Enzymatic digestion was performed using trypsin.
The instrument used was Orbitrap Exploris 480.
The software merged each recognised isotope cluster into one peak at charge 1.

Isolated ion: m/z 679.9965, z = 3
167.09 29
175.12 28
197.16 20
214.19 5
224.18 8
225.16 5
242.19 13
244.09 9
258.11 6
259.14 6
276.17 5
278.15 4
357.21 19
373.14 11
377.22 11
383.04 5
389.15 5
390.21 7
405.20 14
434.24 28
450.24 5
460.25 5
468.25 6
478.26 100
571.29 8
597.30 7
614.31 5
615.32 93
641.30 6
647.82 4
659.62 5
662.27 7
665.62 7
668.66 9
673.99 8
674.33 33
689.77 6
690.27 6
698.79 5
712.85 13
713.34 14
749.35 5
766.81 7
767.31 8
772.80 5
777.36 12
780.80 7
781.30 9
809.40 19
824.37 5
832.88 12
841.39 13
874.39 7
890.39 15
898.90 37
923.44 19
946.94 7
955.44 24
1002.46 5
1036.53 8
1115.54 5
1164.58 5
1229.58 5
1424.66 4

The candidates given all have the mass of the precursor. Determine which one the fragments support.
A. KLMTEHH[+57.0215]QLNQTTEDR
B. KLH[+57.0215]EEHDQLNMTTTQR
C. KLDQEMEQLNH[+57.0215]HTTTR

C.

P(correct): 90%
Annotation:
- y1 +R, 175.12
- y2 +T, 276.17
- y3 +T, 377.22
- y4 +T, 478.26
- y5 +H, 615.32
- y6 +H[+57.0215], 809.40
- y6++, 405.20
- y7 +N, 923.44
- y8 +L, 1036.53
- y9 +Q, 1164.58
- y11 +ME, 1424.66
- y12++ +E, 777.36
- y13++ +Q, 841.39
- y14++ +D, 898.90
- y15++ +L, 955.44
- b2 +KL, 242.19
- b3 +D, 357.21
- b5 +QE, 614.31
- b7 +ME, 874.39
- b8 +Q, 1002.46
- b9 +L, 1115.54
- b10 +N, 1229.58
- y2-NH3, 259.14
- y4-H2O, 460.25
- y5-H2O, 597.30
- y13-NH3++, 832.88
- y14-NH3++, 890.39
- y15-NH3++, 946.94
- b2-H2O, 224.18
- b2-NH3, 225.16
- b4-NH3, 468.25
- a2, 214.19
- prec-H2O+++, 673.99
- int DQ, 244.09
- int QE, 258.11
- int DQE, 373.14
- int QEM, 389.15